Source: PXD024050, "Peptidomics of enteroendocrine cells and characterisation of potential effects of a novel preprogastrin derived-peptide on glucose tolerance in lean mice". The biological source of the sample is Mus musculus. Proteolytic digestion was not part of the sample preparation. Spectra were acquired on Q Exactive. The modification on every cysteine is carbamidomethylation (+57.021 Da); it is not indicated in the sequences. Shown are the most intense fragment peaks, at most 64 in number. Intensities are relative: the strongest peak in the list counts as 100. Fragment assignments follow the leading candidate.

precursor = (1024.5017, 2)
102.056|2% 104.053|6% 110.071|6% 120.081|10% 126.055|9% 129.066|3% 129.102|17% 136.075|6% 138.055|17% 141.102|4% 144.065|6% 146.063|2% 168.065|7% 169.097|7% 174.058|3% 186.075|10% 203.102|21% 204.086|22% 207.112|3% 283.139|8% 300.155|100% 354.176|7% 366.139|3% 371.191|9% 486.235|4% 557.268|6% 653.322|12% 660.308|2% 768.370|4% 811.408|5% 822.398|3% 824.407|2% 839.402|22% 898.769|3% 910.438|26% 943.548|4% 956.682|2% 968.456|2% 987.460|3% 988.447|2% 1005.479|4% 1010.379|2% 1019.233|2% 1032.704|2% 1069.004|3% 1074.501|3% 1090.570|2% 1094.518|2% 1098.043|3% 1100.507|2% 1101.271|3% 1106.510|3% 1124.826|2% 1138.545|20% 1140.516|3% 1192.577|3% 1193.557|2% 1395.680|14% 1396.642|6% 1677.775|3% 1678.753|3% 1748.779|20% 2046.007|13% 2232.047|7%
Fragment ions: y2 +PS at 203.102; y3 +P at 300.155; y4 +A at 371.191; y7 +PGQ at 653.322; y12 at 1138.545; b2 +AP at 169.097; b6 at 557.268; b9 +PGQ at 839.402; b10 +A at 910.438; a2 at 141.102; a9 at 811.408; internal-GA at 129.066; internal-PGQ at 283.139; internal-PGQA at 354.176; internal-PPGAY at 486.235; immonium Y at 136.075
Candidates, best first:
1. APPGAYPGQAPPGAYPGQAPPS (0.90)
Modified residues: none
Chemical formula: C94H134N24O28
Monoisotopic mass: 2046.9799 Da
Share of listed intensity explained: 50%
Backbone bonds with an ion: 8 of 21
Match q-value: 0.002
From protein: Galectin-3 (Lgals3, P16110)
Protein positions: 48-69
Species: Mus musculus
Observed mass: 2046.989 Da